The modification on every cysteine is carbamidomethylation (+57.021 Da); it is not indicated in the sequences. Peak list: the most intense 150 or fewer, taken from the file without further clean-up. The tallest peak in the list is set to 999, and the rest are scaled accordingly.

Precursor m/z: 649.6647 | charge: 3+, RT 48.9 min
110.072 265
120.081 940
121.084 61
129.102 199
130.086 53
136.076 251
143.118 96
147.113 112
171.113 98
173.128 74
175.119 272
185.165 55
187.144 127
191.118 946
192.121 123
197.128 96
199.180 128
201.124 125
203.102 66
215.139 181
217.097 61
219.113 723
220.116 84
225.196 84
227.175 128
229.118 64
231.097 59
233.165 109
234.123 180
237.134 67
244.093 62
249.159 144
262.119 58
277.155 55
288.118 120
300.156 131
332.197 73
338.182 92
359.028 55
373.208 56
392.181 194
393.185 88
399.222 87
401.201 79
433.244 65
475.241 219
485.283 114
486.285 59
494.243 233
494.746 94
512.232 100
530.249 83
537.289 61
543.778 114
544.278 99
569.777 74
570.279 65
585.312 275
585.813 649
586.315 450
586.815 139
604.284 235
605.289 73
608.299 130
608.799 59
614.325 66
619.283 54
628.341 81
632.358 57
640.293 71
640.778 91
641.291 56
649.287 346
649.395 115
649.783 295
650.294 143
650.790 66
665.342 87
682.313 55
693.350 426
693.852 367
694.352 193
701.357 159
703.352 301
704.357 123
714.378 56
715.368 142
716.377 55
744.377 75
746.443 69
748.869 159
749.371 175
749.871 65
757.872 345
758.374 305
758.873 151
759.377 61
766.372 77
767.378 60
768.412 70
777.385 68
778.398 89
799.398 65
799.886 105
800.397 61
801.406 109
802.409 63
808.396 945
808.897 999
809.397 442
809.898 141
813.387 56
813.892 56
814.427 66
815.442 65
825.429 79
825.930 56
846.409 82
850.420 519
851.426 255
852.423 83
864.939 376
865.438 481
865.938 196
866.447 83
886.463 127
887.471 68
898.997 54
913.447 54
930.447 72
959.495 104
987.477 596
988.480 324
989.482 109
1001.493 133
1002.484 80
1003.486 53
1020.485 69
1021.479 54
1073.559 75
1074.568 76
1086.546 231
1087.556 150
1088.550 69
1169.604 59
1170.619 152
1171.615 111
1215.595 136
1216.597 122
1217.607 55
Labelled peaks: y13^2 isotope at 808.897 | a2 at 191.118 | y13^2 at 808.396 | immonium F at 120.081 | b2 at 219.113 | y7 at 987.477 | y6 at 850.420 | y14^2 isotope at 865.438 | y13^2 2nd isotope at 809.397 | y11^2 at 693.350 | y14^2 at 864.939 | y11^2 isotope at 693.852 | y12^2 at 757.872 | y7 isotope at 988.480 | y12^2 isotope at 758.374 | y5 at 703.352 | y1 at 175.119 | immonium H at 110.072 | y6 isotope at 851.426 | immonium Y at 136.076 | y4 at 604.284 | y7^2 at 494.243 | y8 at 1086.546 | y3 at 475.241 | y14^2 2nd isotope at 865.938 | y11^2 2nd isotope at 694.352 | int IT at 215.139 | y12-H2O^2 isotope at 749.371 | y12-H2O^2 at 748.869 | y12^2 2nd isotope at 758.873 | y8 isotope at 1087.556 | y13^2 3rd isotope at 809.898 | y9 at 1215.595 | int EGL at 300.156 | y9^2 at 608.299 | int IT-CO at 187.144 | int EV-CO at 201.124 | a2 isotope at 192.121 | y5 isotope at 704.357 | y9 isotope at 1216.597 | int TEG at 288.118 | y8^2 at 543.778 | y7 2nd isotope at 989.482 | y13-NH3^2 at 799.886 | y8^2 isotope at 544.278 | int GL at 171.113 | int GL-CO at 143.118 | int IT-H2O at 197.128 | y7^2 isotope at 494.746 | y2 at 338.182 | int GLEV at 399.222 | b2 isotope at 220.116 | y14^2 3rd isotope at 866.447 | y6 2nd isotope at 852.423 | int ITEG at 401.201 | y4 isotope at 605.289 | b3 at 332.197 | y8 2nd isotope at 1088.550 | int VH at 237.134 | int TE-CO at 203.102 | y13-H2O^2 at 799.398 | b4 at 433.244 | y12-H2O^2 2nd isotope at 749.871 | int EV at 229.118 | immonium F isotope at 121.084 | y12^2 3rd isotope at 759.377 | int TE at 231.097 | y9^2 isotope at 608.799 | b7-H2O at 714.378 | y9 2nd isotope at 1217.607
Plausible peptides: {"AFITEGLEVHFVEHYR": 0.99}
Mods: none
Mass error: +1.9 ppm
Intensity explained: 65%
Organism: Homo sapiens

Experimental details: This sample is of Homo sapiens origin. Precursors were fragmented using HCD.